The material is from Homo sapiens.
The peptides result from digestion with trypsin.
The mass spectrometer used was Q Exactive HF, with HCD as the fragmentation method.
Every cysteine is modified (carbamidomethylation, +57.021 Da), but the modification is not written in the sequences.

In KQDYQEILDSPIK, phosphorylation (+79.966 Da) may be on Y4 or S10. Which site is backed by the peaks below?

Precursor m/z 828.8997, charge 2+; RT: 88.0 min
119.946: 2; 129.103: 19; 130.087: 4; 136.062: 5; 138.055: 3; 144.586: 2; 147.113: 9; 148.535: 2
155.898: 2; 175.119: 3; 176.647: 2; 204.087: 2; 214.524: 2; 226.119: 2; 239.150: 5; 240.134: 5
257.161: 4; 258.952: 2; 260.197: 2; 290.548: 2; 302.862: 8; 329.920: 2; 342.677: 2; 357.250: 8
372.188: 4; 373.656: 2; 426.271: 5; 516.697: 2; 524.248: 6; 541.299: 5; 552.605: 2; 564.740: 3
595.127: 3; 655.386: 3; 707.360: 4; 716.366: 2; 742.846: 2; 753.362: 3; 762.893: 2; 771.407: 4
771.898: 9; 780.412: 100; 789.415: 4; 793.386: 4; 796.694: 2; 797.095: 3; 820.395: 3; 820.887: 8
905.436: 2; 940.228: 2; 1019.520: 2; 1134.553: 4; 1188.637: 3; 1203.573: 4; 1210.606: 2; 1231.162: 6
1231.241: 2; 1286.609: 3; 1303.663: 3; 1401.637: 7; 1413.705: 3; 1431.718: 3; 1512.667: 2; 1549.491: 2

It is S10, and not Y4, that fits y4 at 524.248 and b7 at 905.436. The modification is on S10: KQDYQEILDS[+79.9663]PIK.

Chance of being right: 99%
Peak annotations: y1 (147.113), y2 (260.197), y3 (357.250), y4 (524.248), b2 (257.161), b3 (372.188), b7 (905.436), y1-H2O (129.103), y1-NH3 (130.087), y4-H3PO4 (426.271), y5-H3PO4 (541.299), b2-H2O (239.150), b2-NH3 (240.134)